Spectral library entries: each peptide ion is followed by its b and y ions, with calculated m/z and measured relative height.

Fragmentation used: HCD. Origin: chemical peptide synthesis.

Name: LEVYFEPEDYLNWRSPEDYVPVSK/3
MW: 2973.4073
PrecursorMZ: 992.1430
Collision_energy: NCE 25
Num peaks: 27
234.145 5 y2
243.134 69 b2
342.202 42 b3
430.266 35 y4
505.266 9 b4
517.264 1 y9 2+
529.334 2 y5
638.830 2 y11 2+
652.334 7 b5
692.398 5 y6
731.870 2 y12 2+
781.377 10 b6
788.891 3 y13 2+
807.425 1 y7
845.433 3 y14 2+
878.429 2 b7
926.965 7 y15 2+
984.479 4 y16 2+
1033.520 2 y9
1049.000 2 y17 2+
1097.526 100 y18 2+
1120.552 1 y10
1162.047 37 y19 2+
1235.582 44 y20 2+
1317.113 34 y21 2+
1366.648 12 y22 2+
1462.733 1 y12

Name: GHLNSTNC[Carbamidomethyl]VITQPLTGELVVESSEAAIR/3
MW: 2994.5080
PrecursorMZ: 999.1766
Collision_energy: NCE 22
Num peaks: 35
175.119 22 y1
288.203 17 y2
359.240 16 y3
430.277 13 y4
442.688 4 b8 2+
492.222 7 b9 2+
548.764 4 b10 2+
559.320 15 y5
599.288 9 b11 2+
646.352 23 y6
663.317 9 b12 2+
711.843 6 b13 2+
733.384 40 y7
768.385 10 b14 2+
818.909 17 b15 2+
835.952 63 y16 2+
847.420 5 b16 2+
862.427 53 y8
884.368 5 b8
899.981 5 y17 2+
911.941 21 b17 2+
961.495 100 y9
968.483 34 b18 2+
983.436 18 b9
1018.018 33 b19 2+
1060.563 48 y10
1067.552 13 b20 2+
1096.520 25 b10
1132.073 21 b21 2+
1173.647 17 y11
1197.568 7 b11
1325.627 44 b12
1359.711 21 y13
1460.759 13 y14
1670.896 16 y16

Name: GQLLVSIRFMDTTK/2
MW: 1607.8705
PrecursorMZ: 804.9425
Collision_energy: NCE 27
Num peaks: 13
147.113 52 y1
186.087 69 b2
248.160 26 y2
299.171 94 b3
349.208 71 y3
412.255 34 b4
655.860 26 y11 2+
712.403 54 y12 2+
1098.561 97 y9
1197.630 76 y10
1260.677 100 b11
1310.714 40 y11
1462.772 35 b13

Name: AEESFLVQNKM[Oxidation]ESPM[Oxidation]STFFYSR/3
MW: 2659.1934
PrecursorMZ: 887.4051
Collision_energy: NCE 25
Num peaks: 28
175.119 7 y1
201.087 37 b2
262.151 6 y2
330.130 21 b3
417.162 11 b4
425.214 13 y3
564.230 11 b5
572.283 11 y4
576.263 100 y9 2+
619.779 15 y10 2+
677.314 15 b6
711.832 7 b12 2+
719.351 15 y5
755.348 14 b13 2+
776.383 14 b7
820.399 12 y6
821.866 8 y13 2+
878.887 54 y14 2+
907.431 20 y7
942.916 41 y15 2+
992.451 46 y16 2+
1048.993 39 y17 2+
1122.527 16 y18 2+
1151.519 42 y9
1166.043 11 y19 2+
1230.564 8 y20 2+
1238.551 10 y10
1509.689 9 b13

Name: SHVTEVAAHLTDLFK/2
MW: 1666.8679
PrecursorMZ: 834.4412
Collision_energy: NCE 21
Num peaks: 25
147.113 27 y1
225.098 100 b2
294.181 23 y2
324.167 84 b3
407.265 42 y3
425.214 17 b4
522.292 12 y4
554.257 31 b5
623.340 13 y5
631.312 15 b12 2+
653.325 48 b6
722.396 54 y13 2+
724.362 34 b7
761.388 48 b14 2+
795.400 40 b8
873.483 42 y7
932.458 14 b9
944.520 45 y8
1015.557 69 y9
1114.625 38 y10
1243.668 25 y11
1261.617 29 b12
1344.716 63 y12
1443.784 43 y13
1521.770 16 b14

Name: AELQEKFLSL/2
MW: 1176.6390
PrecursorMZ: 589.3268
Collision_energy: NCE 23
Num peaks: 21
132.102 27 y1
201.087 61 b2
219.134 100 y2
314.171 22 b3
332.218 7 y3
432.745 5 y7 2+
442.230 12 b4
479.286 3 y4
480.263 10 b8 2+
489.287 64 y8 2+
523.779 22 b9 2+
553.808 2 y9 2+
571.272 12 b5
607.381 17 y5
699.367 5 b6
736.424 44 y6
846.436 31 b7
864.483 41 y7
959.520 83 b8
977.567 40 y8
1046.552 26 b9

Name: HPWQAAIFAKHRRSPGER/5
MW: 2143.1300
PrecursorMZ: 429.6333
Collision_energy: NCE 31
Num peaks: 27
175.119 29 y1
181.095 1 y3 2+
235.119 38 b2
275.132 11 b4 2+
310.651 4 b5 2+
346.169 1 b6 2+
351.188 2 y6 2+
374.879 2 y9 3+
398.559 16 y10 3+
421.198 9 b3
429.239 10 y7 2+
447.581 100 y11 3+
458.236 5 y4
485.276 96 y12 3+
497.768 1 y8 2+
508.955 82 y13 3+
532.634 55 y14 3+
545.268 3 y5
549.257 19 b4
561.816 2 y9 2+
575.320 5 y15 3+
597.334 2 y10 2+
620.294 13 b5
670.868 4 y11 2+
691.331 4 b6
727.410 2 y12 2+
985.516 1 b17 2+

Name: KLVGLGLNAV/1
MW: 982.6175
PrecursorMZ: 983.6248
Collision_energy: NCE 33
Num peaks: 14
189.123 4 y2
242.186 14 b2
303.166 20 y3
341.255 32 b3
416.250 5 y4
473.272 5 y5
511.360 94 b5
568.382 52 b6
586.356 8 y6
643.377 19 y7
681.466 100 b7
742.446 23 y8
795.509 54 b8
866.546 52 b9

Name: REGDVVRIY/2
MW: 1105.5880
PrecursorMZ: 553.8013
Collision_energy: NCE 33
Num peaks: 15
182.081 18 y1
286.151 6 b2
295.165 12 y2
328.672 7 b6 2+
406.722 100 b7 2+
451.266 5 y3
458.199 83 b4
463.264 21 b8 2+
550.335 6 y4
557.268 57 b5
649.403 78 y5
656.336 29 b6
764.430 3 y6
821.452 26 y7
950.494 34 y8

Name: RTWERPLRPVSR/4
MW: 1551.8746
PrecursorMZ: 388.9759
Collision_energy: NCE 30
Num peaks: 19
175.119 17 y1
229.640 18 y4 2+
258.156 6 b2
262.151 20 y2
275.508 9 y7 3+
327.542 25 y8 3+
361.219 7 y3
364.232 3 y6 2+
365.193 30 b5 2+
365.877 44 b8 3+
412.759 100 y7 2+
432.583 5 y10 3+
444.235 18 b3
458.272 44 y4
460.262 25 b11 3+
466.265 51 y11 3+
470.262 18 b7 2+
548.312 5 b8 2+
573.278 16 b4